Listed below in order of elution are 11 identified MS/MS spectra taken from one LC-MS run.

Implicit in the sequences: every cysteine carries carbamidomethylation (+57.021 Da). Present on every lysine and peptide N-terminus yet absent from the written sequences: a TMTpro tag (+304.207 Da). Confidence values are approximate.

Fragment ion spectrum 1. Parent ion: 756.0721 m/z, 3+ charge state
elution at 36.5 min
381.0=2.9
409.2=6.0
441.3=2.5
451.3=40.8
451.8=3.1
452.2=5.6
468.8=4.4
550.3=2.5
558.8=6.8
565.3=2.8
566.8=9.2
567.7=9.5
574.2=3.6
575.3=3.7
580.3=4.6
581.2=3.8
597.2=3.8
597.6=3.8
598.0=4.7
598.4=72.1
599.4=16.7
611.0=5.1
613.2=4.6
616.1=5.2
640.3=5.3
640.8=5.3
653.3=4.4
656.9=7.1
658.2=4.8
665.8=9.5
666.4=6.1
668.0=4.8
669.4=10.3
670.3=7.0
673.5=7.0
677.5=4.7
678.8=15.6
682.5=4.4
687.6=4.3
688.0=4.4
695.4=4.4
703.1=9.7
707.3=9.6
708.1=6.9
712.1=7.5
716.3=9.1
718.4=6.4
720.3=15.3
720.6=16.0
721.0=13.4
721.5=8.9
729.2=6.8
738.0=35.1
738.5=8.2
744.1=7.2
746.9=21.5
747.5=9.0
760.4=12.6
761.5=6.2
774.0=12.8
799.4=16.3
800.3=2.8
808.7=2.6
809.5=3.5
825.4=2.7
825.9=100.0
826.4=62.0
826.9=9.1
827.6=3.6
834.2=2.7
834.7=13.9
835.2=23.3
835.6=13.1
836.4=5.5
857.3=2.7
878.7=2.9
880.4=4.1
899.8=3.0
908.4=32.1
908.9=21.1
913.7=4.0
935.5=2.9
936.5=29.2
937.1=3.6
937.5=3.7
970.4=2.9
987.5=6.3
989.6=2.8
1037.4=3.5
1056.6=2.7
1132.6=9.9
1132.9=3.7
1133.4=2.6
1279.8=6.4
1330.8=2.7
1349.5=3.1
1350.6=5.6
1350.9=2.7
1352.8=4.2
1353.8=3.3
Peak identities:
451.3	y1 +K
598.4	y2 +F
669.4	y3 +A
987.5	y6 +CGT
665.8	y9^2 +PVF
716.3	y10^2 +T
936.5	b7
1132.6	b9 +PV
566.8	b9^2
1279.8	b10 +F
720.6	b11^2 +C
799.4	b13^2 +GT
835.2	b14^2 +A
908.4	b15^2 +F
809.5	y5-H2O
707.3	y10-H2O^2
825.9	b14-H2O^2
599.4	y2 isotope
Likeliest peptide: GGDTTVTPVFCGTAFK
P(correct): 99%
Mass error: -0.7 ppm | Intensity explained: 42% | Stretches of unproven order: G1-V6, P8-V9, G12-T13

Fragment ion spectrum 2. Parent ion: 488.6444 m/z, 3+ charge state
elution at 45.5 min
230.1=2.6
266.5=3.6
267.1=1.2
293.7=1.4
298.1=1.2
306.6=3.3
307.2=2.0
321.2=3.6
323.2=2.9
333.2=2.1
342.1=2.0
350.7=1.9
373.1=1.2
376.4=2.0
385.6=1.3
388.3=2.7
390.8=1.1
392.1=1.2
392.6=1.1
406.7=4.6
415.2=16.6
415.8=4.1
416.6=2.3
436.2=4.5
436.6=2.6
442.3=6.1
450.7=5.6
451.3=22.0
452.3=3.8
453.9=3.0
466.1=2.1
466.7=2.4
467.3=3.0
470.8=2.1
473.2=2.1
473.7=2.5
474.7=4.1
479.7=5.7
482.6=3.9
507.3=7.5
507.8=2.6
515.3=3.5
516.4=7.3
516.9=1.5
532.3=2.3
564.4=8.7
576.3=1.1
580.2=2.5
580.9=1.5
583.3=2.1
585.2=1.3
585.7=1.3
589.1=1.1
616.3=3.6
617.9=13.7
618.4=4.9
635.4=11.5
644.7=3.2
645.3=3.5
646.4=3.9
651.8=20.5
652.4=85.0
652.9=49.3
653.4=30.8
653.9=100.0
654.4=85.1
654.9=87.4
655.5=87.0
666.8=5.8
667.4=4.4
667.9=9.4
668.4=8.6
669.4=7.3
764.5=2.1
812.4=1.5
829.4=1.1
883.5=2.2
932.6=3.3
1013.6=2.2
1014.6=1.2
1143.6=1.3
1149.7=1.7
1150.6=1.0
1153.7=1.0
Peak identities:
451.3	y1 +K
564.4	y2 +I
635.4	y3 +A
764.5	y4 +E
932.6	y6 +PA
466.7	y6^2
532.3	b2 +AR
415.2	b5^2 +PAE
1013.6	b7 +AI
507.3	b7^2
618.4	y3-NH3
515.3	b2-NH3
452.3	y1 isotope
1014.6	b7 isotope
Likeliest peptide: ARPAEAIK
P(correct): 90%
Mass error: -0.2 ppm | Intensity explained: 11% | Stretches of unproven order: A1-R2, P3-A4

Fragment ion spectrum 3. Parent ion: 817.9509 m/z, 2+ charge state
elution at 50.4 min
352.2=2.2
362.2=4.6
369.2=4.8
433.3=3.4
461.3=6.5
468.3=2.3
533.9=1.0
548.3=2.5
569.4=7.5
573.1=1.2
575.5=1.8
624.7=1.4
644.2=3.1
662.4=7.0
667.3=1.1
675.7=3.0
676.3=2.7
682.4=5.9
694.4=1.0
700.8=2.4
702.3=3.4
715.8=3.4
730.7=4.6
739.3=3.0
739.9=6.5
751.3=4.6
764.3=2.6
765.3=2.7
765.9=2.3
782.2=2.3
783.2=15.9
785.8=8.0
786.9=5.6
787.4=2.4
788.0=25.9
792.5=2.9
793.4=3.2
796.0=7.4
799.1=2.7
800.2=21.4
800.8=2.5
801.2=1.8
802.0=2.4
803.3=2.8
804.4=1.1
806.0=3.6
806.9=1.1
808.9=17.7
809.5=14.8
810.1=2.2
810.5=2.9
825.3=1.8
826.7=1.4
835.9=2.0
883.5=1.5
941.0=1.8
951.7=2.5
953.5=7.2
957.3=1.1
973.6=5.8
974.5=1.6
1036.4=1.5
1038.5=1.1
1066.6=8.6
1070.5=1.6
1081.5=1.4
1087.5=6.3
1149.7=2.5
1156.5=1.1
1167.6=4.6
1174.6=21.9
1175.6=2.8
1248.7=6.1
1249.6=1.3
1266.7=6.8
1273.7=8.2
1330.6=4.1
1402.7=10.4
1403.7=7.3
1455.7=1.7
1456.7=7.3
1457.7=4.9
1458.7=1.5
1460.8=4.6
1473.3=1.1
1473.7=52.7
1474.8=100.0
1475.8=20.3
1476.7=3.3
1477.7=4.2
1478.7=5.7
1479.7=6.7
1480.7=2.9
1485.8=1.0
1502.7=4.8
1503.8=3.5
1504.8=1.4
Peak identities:
369.2	y3 +HGR
468.3	y4 +V
569.4	y5 +T
682.4	y6 +L
973.6	y8 +YQ
1087.5	y9 +N
1174.6	y10 +S
1273.7	y11 +V
362.2	b1 +G
461.3	b2 +V
548.3	b3 +S
662.4	b4 +N
953.5	b6 +YQ
1066.6	b7 +L
1167.6	b8 +T
1266.7	b9 +V
1403.7	b10 +H
1460.8	b11 +G
352.2	y3-NH3
792.5	y7-H2O
793.4	y7-NH3
1149.7	b8-H2O
1248.7	b9-H2O
433.3	a2
808.9	precursor-H2O^2
974.5	y8 isotope
1175.6	y10 isotope
Likeliest peptide: GVSNYQLTVHGR
P(correct): 99%
Mass error: +0.7 ppm | Intensity explained: 27% | Stretches of unproven order: Y5-Q6

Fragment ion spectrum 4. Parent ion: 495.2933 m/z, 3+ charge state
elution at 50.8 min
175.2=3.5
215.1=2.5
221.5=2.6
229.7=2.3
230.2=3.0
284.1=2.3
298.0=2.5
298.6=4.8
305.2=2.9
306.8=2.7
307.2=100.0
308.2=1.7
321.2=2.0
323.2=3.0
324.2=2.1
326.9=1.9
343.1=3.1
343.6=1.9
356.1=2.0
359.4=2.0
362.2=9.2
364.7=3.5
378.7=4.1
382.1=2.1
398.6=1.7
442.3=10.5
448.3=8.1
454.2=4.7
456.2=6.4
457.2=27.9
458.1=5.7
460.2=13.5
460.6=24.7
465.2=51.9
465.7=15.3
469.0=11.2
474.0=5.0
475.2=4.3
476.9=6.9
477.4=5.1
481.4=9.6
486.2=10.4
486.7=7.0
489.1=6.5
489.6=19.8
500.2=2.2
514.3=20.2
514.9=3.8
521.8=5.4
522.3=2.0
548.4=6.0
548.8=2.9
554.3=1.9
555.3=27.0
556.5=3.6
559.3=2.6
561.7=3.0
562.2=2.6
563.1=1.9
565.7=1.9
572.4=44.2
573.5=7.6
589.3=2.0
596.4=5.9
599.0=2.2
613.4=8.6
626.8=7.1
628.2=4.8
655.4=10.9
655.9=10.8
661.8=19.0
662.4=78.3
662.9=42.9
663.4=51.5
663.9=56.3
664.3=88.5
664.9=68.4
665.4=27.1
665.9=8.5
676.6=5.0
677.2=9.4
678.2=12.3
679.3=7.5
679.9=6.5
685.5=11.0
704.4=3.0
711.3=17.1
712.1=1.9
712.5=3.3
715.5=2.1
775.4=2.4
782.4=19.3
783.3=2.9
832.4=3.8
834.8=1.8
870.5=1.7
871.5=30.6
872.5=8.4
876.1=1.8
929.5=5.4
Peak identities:
175.2	y1 +R
457.2	y4 +PQG
613.4	y5 +R
307.2	y5^2
364.7	y6^2 +D
362.2	b1 +G
572.4	b3 +PL
685.5	b4 +L
871.5	b6 +AD
514.3	b7^2 +R
655.4	b10^2 +PQG
711.3	y6-NH3
782.4	y7-NH3
489.6	precursor-H2O^3
458.1	y4 isotope
573.5	b3 isotope
783.3	y7-NH3 isotope
872.5	b6 isotope
Likeliest peptide: GPLLADRPQGR
P(correct): 99%
Mass error: -0.7 ppm | Intensity explained: 29% | Stretches of unproven order: P2-L3, P8-G10

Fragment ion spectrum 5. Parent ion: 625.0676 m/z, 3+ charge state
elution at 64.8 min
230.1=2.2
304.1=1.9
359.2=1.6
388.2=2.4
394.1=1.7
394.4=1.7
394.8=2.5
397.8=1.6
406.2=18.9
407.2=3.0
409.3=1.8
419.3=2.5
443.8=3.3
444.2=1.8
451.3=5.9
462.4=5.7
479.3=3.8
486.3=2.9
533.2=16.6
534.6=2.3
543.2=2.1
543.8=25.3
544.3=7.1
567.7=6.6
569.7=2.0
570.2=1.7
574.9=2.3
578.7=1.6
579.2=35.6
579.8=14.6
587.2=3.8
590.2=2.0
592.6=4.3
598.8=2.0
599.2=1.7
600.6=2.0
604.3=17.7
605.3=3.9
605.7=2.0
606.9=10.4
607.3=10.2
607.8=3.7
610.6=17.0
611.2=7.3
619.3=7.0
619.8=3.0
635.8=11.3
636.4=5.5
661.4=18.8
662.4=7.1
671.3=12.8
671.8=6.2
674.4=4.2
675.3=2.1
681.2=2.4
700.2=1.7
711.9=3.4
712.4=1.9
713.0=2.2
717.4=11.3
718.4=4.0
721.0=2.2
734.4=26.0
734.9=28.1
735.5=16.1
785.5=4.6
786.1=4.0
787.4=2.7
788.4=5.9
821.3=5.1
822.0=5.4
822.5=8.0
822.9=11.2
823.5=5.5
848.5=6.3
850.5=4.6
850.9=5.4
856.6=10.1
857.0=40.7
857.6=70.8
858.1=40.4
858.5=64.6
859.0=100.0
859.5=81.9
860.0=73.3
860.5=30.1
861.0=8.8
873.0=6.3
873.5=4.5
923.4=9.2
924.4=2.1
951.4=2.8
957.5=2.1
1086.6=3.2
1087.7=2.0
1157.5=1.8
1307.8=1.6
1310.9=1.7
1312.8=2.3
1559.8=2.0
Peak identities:
451.3	y1 +K
661.4	y3 +PL
1086.6	y7
543.8	y7^2
600.6	y8^2 +I
734.9	y11^2 +PGN
406.2	b1 +T
674.4	b4 +PGN
787.4	b5 +I
443.8	b6^2 +V
957.5	b7 +A
479.3	b7^2
606.9	b9^2 +VR
711.9	b11^2 +PL
407.2	b1 isotope
662.4	y3 isotope
675.3	b4 isotope
1087.7	y7 isotope
Likeliest peptide: TPGNIVAVRPLK
P(correct): 90%
Mass error: +0.2 ppm | Intensity explained: 14% | Stretches of unproven order: P2-N4, V8-R9, P10-L11

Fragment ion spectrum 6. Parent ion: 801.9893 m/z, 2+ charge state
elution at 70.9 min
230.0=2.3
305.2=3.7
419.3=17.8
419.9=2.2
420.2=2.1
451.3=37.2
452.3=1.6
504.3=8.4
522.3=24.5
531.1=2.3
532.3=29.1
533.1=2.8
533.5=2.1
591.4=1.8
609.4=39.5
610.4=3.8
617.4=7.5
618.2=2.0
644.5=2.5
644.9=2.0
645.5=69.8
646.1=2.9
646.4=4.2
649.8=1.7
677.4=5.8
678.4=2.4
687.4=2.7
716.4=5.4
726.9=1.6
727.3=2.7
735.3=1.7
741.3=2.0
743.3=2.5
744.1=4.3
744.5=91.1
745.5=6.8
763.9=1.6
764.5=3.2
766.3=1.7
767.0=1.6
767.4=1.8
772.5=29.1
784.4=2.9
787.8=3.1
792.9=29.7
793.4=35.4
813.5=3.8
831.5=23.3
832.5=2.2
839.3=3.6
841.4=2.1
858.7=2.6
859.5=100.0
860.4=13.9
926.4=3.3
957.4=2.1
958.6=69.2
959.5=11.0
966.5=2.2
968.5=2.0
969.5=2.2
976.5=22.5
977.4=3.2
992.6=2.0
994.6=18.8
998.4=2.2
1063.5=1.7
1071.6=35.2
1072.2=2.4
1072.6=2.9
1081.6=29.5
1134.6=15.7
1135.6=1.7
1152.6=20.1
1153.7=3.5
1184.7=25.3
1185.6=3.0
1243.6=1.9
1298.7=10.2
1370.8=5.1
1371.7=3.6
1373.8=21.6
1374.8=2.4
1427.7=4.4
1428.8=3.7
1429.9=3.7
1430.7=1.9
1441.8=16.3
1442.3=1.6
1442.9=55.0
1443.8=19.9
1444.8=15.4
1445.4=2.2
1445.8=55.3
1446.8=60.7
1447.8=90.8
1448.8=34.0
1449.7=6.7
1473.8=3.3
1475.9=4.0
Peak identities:
451.3	y1 +K
522.3	y2 +A
609.4	y3 +S
772.5	y4 +Y
859.5	y5 +S
958.6	y6 +V
1071.6	y7 +L
1184.7	y8 +L
419.3	b1 +N
532.3	b2 +L
645.5	b3 +L
744.5	b4 +V
831.5	b5 +S
994.6	b6 +Y
1081.6	b7 +S
1152.6	b8 +A
841.4	y5-H2O
813.5	b5-H2O
976.5	b6-H2O
1134.6	b8-H2O
617.4	a3
504.3	a2 or y2-H2O
793.4	precursor-H2O^2
452.3	y1 isotope
533.1	b2 isotope
610.4	y3 isotope
745.5	b4 isotope
832.5	b5 isotope
860.4	y5 isotope
959.5	y6 isotope
977.4	b6-H2O isotope
1153.7	b8 isotope
1185.6	y8 isotope
Likeliest peptide: NLLVSYSAK
P(correct): 99%
Mass error: +0.2 ppm | Intensity explained: 59% | Stretches of unproven order: none

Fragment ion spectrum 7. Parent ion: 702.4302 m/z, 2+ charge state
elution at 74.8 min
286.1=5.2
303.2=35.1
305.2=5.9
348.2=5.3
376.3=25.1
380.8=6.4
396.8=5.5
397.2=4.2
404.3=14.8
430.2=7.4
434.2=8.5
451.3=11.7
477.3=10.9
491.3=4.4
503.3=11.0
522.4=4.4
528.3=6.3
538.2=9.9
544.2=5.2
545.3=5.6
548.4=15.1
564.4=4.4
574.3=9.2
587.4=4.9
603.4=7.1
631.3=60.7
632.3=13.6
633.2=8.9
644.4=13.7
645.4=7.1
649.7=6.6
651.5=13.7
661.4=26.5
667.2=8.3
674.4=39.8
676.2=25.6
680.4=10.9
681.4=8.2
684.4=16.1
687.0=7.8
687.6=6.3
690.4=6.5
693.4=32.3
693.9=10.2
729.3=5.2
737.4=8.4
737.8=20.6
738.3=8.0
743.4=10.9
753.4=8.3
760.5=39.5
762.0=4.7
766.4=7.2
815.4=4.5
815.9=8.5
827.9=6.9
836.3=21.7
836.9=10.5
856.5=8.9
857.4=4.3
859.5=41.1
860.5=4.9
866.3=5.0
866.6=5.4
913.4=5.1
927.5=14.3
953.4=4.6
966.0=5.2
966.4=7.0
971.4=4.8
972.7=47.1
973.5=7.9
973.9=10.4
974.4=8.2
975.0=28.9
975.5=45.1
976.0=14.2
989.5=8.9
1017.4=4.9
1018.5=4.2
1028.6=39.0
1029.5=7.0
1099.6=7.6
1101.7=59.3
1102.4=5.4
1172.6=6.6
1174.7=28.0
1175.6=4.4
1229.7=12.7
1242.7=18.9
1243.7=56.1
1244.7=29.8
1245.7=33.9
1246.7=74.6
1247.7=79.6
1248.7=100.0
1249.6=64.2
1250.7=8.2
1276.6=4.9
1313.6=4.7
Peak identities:
303.2	y2 +QR
545.3	y4 +LE
644.4	y5 +V
743.4	y6 +V
856.5	y7 +L
927.5	y8 +A
1028.6	y9 +T
376.3	b1 +A
477.3	b2 +T
548.4	b3 +A
661.4	b4 +L
760.5	b5 +V
859.5	b6 +V
972.7	b7 +L
1101.7	b8 +E
1229.7	b9 +Q
286.1	y2-NH3
528.3	y4-NH3
348.2	a1
693.4	precursor-H2O^2
645.4	y5 isotope
857.4	y7 isotope
860.5	b6 isotope
1029.5	y9 isotope
Likeliest peptide: ATALVVLEQR
P(correct): 99%
Mass error: -0.7 ppm | Intensity explained: 29% | Stretches of unproven order: none

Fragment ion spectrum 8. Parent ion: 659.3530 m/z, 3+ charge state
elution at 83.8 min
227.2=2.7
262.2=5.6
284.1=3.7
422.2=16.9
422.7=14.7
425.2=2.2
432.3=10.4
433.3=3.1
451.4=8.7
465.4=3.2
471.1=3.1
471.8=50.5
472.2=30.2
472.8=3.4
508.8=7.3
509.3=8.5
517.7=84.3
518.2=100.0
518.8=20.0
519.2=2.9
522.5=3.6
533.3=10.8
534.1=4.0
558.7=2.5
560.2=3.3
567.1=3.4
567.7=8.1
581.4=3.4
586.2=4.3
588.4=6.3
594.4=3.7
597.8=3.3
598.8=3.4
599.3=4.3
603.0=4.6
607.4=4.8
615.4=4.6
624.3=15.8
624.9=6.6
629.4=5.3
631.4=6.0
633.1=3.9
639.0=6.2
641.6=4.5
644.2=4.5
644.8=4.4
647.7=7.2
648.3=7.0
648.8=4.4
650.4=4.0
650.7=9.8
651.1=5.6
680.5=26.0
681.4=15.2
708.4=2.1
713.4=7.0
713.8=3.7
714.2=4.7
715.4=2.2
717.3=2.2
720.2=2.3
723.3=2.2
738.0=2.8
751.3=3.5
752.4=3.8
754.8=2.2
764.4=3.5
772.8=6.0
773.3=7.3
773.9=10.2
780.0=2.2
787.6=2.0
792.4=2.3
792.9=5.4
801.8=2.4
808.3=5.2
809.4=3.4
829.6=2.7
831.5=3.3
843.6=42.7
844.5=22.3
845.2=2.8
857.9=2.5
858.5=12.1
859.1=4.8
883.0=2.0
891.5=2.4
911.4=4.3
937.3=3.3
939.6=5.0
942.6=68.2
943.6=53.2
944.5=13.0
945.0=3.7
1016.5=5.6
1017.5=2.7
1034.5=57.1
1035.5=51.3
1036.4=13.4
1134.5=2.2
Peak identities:
262.2	y2 +SR
432.3	y4 +GI
533.3	y5 +T
751.3	y7 +SM
808.3	y8 +G
1034.5	y10 +PE
518.2	y10^2
567.7	y11^2 +V
581.4	b2 +YL
680.5	b3 +V
843.6	b4 +Y
422.2	b4^2
942.6	b5 +V
471.8	b5^2
433.3	y4 isotope
534.1	y5 isotope
681.4	b3 isotope
809.4	y8 isotope
844.5	b4 isotope
Likeliest peptide: YLVYVPEGSMTGISR
P(correct): 99%
Mass error: -1.9 ppm | Intensity explained: 43% | Stretches of unproven order: Y1-L2, P6-E7, S9-M10, G12-I13, S14-R15

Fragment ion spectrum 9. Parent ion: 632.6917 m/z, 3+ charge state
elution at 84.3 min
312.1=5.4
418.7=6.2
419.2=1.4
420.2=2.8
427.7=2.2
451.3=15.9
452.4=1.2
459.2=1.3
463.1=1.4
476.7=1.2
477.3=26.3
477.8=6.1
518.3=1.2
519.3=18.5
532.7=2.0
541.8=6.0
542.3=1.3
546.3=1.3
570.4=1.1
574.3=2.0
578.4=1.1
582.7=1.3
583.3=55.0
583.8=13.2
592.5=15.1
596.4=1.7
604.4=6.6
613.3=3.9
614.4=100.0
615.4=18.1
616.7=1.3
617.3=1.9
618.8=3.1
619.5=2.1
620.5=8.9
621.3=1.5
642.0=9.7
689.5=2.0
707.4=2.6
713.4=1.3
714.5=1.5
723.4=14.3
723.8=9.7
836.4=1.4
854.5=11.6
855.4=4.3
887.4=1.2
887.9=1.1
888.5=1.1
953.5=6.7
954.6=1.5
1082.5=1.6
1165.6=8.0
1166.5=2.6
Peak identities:
451.3	y1 +K
614.4	y2 +Y
420.2	b1 +D
620.5	b3 +SL
707.4	b4 +S
854.5	b5 +F
427.7	b5^2
953.5	b6 +V
477.3	b6^2
541.8	b7^2 +E
592.5	b8^2 +T
642.0	b9^2 +V
723.4	b10^2 +Y
418.7	b5-H2O^2
532.7	b7-H2O^2
1165.6	b8-H2O
583.3	b8-H2O^2
452.4	y1 isotope
615.4	y2 isotope
621.3	b3 isotope
855.4	b5 isotope
954.6	b6 isotope
1166.5	b8-H2O isotope
Likeliest peptide: DSLSFVETVYK
P(correct): 99%
Mass error: -0.2 ppm | Intensity explained: 76% | Stretches of unproven order: S2-L3

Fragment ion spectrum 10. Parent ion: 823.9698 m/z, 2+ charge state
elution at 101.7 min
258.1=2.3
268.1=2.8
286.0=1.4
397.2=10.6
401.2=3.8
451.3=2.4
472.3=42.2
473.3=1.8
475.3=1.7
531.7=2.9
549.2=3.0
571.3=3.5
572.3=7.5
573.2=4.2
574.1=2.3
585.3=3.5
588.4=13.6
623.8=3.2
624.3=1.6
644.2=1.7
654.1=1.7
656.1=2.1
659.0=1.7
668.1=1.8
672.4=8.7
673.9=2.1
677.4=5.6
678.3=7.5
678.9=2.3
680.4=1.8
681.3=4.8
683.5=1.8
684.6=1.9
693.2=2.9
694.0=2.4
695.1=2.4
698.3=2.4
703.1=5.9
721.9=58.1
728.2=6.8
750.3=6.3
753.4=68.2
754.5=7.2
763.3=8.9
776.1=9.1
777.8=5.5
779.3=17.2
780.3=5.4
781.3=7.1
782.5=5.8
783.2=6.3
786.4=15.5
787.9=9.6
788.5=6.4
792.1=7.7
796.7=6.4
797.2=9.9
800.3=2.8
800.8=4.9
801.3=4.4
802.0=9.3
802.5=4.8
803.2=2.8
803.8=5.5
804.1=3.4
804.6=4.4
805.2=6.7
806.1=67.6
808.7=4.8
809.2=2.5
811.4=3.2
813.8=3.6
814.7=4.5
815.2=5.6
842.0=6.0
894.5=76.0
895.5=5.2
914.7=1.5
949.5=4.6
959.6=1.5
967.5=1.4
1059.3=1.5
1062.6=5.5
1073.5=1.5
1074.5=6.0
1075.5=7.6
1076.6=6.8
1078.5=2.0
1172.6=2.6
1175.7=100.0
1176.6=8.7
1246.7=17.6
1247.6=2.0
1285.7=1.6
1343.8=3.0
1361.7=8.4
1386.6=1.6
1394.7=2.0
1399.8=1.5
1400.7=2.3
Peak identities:
472.3	y5
585.3	y6 +L
753.4	y8 +PA
680.4	b3 +FEV
781.3	b4 +T
894.5	b5 +L
1062.6	b7 +PA
1175.7	b8 +L
1343.8	b10 +PA
949.5	y10-H2O
473.3	y5 isotope
754.5	y8 isotope
895.5	b5 isotope
1176.6	b8 isotope
Likeliest peptide: FEVTLPALPAVEG
P(correct): 98%
Mass error: -0.1 ppm | Intensity explained: 39% | Stretches of unproven order: F1-V3, P6-A7, P9-A10, V11-G13

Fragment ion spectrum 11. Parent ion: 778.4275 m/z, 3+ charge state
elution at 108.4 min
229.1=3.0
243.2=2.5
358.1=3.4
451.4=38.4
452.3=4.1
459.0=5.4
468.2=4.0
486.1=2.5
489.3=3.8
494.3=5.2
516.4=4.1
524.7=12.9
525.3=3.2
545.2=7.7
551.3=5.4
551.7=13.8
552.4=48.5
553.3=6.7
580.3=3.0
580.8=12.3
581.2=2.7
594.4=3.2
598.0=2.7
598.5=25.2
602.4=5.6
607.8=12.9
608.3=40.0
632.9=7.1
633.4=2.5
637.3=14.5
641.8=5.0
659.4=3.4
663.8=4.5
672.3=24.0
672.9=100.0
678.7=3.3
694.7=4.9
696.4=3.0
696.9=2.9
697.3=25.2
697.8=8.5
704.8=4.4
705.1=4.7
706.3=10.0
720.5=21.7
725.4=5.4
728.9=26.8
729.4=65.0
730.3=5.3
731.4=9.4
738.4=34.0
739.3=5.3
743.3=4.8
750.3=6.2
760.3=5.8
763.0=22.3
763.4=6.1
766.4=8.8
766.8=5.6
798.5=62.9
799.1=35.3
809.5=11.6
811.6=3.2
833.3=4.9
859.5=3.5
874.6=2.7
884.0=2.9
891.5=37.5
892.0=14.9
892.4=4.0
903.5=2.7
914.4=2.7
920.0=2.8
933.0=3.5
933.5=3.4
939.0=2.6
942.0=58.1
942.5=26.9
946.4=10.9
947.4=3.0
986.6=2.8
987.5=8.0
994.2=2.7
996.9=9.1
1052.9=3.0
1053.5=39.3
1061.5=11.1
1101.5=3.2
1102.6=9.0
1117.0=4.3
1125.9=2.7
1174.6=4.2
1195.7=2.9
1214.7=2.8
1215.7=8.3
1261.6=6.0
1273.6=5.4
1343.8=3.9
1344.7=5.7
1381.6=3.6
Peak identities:
451.4	y1 +K
552.4	y2 +T
738.4	y3 +W
809.5	y4 +A
659.4	b4
524.7	b7^2 +FEL
1195.7	b8 +F
598.5	b8^2
706.3	b10^2 +SE
763.0	b11^2 +L
798.5	b12^2 +A
891.5	b13^2 +W
942.0	b14^2 +T
720.5	y3-H2O
697.3	b10-H2O^2
489.3	a2
452.3	y1 isotope
553.3	y2 isotope
739.3	y3 isotope
Likeliest peptide: DPAAFELFSELAWTK
P(correct): 90%
Mass error: +0.3 ppm | Intensity explained: 37% | Stretches of unproven order: D1-A4, F5-L7, S9-E10

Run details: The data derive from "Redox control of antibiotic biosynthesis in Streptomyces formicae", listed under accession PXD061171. Origin (species): Streptomyces formicae. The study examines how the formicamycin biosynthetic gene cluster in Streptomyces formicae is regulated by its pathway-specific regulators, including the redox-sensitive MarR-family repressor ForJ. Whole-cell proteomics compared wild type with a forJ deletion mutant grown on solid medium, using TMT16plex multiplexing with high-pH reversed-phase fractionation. Conditions of this sample: material: whole-cell biomass; medium: SFM agar; time: 5 days growth. Protease: trypsin. Peptides were fragmented with CID and the spectra were recorded on Orbitrap Eclipse. MS2 resolution: low (0.5 m/z tolerance).